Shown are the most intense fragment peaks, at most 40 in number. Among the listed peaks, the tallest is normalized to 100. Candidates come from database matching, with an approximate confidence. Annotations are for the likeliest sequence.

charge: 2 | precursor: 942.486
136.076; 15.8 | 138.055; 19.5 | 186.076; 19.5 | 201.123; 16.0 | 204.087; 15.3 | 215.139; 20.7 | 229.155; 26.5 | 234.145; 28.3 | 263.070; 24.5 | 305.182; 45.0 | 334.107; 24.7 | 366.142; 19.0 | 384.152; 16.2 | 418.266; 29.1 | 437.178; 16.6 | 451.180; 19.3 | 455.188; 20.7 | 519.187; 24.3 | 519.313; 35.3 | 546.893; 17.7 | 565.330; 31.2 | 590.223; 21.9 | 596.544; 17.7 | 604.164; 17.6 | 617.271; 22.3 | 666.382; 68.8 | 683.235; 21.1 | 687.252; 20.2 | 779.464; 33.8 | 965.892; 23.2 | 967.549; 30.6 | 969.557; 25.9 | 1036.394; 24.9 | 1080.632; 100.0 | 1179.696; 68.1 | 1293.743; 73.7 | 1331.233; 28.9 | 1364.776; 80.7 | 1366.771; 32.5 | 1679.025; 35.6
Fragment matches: 136.076 (immonium Y); 215.139 (internal-TI); 234.145 (y2); 263.070 (internal-DM(ox)); 305.182 (y3); 334.107 (b3); 384.152 (b5-CH4SO); 418.266 (y4); 455.188 (b6-CH4SO); 519.187 (b6); 519.313 (y5); 590.223 (b7); 967.549 (y9); 1080.632 (y10); 1179.696 (y11); 1293.743 (y12); 1364.776 (y13)
What it could be: {"ADM(ox)GGAANVLATIYTLASK at M+1": "99%"}
Modifications: oxidation on M3
Molecular formula: C81H135N21O28S
Calculated monoisotopic mass: 1881.9506 Da
Cleavages seen: 10 of 18
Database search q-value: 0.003
From protein: Cytosol aminopeptidase (RDWZM_000653, A0A9Q0M995)
Neutral mass: 1882.957 Da (M+1 peak)

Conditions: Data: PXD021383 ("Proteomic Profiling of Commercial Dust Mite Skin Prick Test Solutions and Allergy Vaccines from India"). Recorded for this sample: extract: tryptic digest. The proteins underwent trypsin digestion. Instrument: Q Exactive.